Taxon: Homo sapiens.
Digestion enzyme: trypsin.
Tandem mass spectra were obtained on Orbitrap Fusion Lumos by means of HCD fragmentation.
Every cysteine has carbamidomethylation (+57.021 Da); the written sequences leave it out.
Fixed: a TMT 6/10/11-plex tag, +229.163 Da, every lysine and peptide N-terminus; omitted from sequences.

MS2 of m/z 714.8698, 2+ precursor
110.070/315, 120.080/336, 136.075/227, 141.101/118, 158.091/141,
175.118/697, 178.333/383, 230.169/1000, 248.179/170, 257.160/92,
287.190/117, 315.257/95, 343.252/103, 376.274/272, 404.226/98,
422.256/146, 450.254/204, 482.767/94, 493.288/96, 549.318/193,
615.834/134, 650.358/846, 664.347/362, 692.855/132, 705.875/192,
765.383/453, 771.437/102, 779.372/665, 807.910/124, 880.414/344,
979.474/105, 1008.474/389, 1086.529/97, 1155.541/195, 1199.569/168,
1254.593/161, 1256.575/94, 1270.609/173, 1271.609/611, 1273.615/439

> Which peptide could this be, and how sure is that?
GYVDDTQFVR (confidence 0.99)

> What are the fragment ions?
y1 (175.118); y5 (650.358); y6 (765.383); y8 (979.474); b1 (287.190); b2 (450.254); b3 (549.318); b4 (664.347); b5 (779.372); b6 (880.414); b7 (1008.474); b8 (1155.541); y1-NH3 (158.091); y2-NH3 (257.160); y3-NH3 (404.226); a2 (422.256); imm F (120.080); imm Y (136.075); whole tag (230.169)